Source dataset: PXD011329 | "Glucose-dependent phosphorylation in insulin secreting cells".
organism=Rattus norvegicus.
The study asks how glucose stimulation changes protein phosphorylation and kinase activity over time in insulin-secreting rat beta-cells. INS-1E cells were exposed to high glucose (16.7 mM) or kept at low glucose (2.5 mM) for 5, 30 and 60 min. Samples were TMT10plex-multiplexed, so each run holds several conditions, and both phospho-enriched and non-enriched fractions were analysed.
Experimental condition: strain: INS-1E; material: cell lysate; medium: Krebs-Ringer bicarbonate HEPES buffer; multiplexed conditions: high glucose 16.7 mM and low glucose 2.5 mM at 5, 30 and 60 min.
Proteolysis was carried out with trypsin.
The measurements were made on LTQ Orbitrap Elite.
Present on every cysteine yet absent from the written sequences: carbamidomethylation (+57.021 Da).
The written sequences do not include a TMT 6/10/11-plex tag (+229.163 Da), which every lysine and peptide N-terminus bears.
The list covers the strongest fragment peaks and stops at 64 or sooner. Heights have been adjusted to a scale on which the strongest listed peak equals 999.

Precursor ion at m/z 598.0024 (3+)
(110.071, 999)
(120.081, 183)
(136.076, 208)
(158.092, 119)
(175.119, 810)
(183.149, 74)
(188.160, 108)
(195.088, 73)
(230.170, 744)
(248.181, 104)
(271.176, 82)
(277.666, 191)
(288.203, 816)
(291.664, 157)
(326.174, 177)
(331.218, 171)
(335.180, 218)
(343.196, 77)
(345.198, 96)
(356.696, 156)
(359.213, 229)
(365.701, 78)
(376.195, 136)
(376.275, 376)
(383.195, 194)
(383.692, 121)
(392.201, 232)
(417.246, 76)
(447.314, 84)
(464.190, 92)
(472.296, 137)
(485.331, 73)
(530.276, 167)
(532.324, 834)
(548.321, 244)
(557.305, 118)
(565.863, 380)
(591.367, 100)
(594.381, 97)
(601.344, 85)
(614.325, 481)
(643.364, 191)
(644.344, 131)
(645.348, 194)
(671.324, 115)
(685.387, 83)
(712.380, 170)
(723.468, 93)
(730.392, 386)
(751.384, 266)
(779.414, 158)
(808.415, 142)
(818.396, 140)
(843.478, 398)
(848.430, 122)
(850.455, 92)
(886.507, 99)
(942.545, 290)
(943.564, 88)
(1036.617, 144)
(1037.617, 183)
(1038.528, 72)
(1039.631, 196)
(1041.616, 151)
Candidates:
#1 GENLSLVVHGPGDIR | confident, 99%
Mods: only the fixed ones; Formula: C75[13C]4H131N22[15N]O24; Precursor error: +0.7 ppm; Matched intensity: 48%; Backbone bonds with an ion: 10 of 14; From protein: Sorbitol dehydrogenase (Sord, P27867); Residues: 7-21; Species: Rattus norvegicus; Precursor neutral mass: 1790.985 Da; Residues the ladder does not order: G1-N3, P11-D13
Peaks accounted for:
y1 175.119
y2 288.203
y5 557.305
y6 614.325
y7 751.384
y7^2+ 376.195
y8 850.455
b3 530.276
b4 643.364
b5 730.392
b6 843.478
b7 942.545
b8 1041.616
y1-NH3 158.092
y2-NH3 271.176
b5-H2O 712.380
int(HG) 195.088
int(PGDI) 383.195
imm(H) 110.071
whole tag 230.170